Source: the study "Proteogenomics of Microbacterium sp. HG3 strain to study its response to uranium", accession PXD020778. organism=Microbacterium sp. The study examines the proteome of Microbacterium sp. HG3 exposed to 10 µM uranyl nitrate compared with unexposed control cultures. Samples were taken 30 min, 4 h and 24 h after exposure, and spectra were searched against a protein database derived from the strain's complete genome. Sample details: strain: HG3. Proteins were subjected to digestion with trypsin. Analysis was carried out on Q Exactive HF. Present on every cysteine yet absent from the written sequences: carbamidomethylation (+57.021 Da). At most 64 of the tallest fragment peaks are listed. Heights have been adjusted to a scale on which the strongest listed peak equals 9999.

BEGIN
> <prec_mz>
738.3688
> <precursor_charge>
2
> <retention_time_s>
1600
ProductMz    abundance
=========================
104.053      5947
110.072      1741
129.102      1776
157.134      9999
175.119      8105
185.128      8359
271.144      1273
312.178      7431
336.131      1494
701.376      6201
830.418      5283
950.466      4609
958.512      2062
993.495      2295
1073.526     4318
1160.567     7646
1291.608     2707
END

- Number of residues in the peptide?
  Residues: 12.

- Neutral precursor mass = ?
  1474.723 Da, calculated as (m/z − 1.00728) × 2.

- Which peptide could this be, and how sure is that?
  ALMSDKEFIEHR
How sure: near certain, 98%

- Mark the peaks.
  imm M = 104.053 | imm H = 110.072 | a2 = 157.134 | y1 = 175.119 | b2 = 185.128 | y2 = 312.178 | y5 = 701.376 | y6 = 830.418 | y7 = 958.512 | y8 = 1073.526 | y9 = 1160.567 | y10 = 1291.608

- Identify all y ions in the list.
  y1, y2, y5, y6, y7, y8, y9 and y10.

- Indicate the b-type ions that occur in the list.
  b2.

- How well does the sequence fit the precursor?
  The m/z calculates to 738.3692, so the error is -0.5 ppm.